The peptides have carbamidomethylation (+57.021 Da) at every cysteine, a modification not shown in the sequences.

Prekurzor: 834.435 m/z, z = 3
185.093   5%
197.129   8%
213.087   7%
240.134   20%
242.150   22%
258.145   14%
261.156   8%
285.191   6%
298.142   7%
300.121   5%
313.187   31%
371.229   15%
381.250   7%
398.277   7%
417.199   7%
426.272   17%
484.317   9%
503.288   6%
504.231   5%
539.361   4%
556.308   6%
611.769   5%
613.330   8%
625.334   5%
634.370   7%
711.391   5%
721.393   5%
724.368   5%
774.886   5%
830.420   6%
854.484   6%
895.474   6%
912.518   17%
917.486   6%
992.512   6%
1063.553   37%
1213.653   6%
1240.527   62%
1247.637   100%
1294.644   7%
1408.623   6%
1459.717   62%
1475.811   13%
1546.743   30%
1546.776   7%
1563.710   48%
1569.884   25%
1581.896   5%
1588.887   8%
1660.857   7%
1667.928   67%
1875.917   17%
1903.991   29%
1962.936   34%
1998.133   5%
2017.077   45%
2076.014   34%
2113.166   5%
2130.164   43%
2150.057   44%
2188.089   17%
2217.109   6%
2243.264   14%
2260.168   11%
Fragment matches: {"y5": 634.370, "y6 +S": 721.393, "y8 +SS": 895.474, "y10 +PA": 1063.553, "y12 +PS": 1247.637, "y14 +PD": 1459.717, "y15 +S": 1546.743, "y16++ +L": 830.420, "y18 +SE": 1875.917, "y19 +S": 1962.936, "y20 +L": 2076.014, "y22 +AI": 2260.168, "b3 +GAL": 242.150, "b4 +A": 313.187, "b5 +I": 426.272, "b6 +L": 539.361, "y24-H2O++": 1213.653, "a4": 285.191, "a5": 398.277, "SPD internal": 300.121, "LSSE internal": 417.199}
Sequence: GALAILSSELSPDPSPASSSPAYRK (near certain)
Elemental formula: C109H177N29O38
Matched intensity: 41%
Backbone bonds with an ion: 13 of 24
Taxon: Nematostella vectensis
Order not fixed by the main ion series: G1-L3, S8-E9, P12-D13, P14-S15, P16-A17, P21-K25

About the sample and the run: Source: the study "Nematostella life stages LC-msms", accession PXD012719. Species of origin: Nematostella vectensis. Digest: trypsin. The data come from Q Exactive. Fragment peaks have been charge-reduced to 1+ wherever their charge could be determined.